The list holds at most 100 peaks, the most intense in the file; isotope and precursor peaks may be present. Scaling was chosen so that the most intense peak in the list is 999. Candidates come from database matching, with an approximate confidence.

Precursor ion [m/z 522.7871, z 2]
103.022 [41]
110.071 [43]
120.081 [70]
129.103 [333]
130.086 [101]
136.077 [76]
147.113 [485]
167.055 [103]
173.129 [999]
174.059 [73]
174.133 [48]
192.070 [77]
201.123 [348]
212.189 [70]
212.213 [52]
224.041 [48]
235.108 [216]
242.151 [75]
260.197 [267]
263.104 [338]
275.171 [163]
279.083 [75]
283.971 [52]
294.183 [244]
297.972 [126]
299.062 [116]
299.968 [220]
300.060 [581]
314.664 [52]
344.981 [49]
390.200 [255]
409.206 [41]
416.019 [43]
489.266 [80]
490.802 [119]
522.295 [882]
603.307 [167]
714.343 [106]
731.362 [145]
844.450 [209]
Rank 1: SIIQNVN(deam)GAK (0.99)
Modified residues: deamidation on N7
Theoretical neutral mass: 1043.5611 Da
Precursor error: -1.4 ppm
Share of listed intensity explained: 46%
Bond coverage: 7 of 9
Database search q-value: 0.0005
Precursor neutral mass: 1043.560 Da
Residues whose order the peaks leave open: S1-I2, G8-A9
What each peak is:
ion	m/z
y1	147.113
y3	275.171
y4	390.200
y5	489.266
y6	603.307
y7	731.362
y8	844.450
b2	201.123
y1-H2O	129.103
y1-NH3	130.086
y7-NH3	714.343
a2	173.129
int(IQ)	242.151
a2 M+1	174.133

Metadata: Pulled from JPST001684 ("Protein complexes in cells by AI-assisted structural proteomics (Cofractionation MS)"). Sample species: Bacillus subtilis subsp. subtilis str. 168. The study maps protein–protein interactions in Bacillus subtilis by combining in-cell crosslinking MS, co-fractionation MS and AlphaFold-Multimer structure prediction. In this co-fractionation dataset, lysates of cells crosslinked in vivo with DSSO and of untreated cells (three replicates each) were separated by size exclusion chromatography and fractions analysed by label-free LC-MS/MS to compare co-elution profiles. The sample: strain: 168. The proteins underwent trypsin digestion. The spectra were recorded on Q Exactive.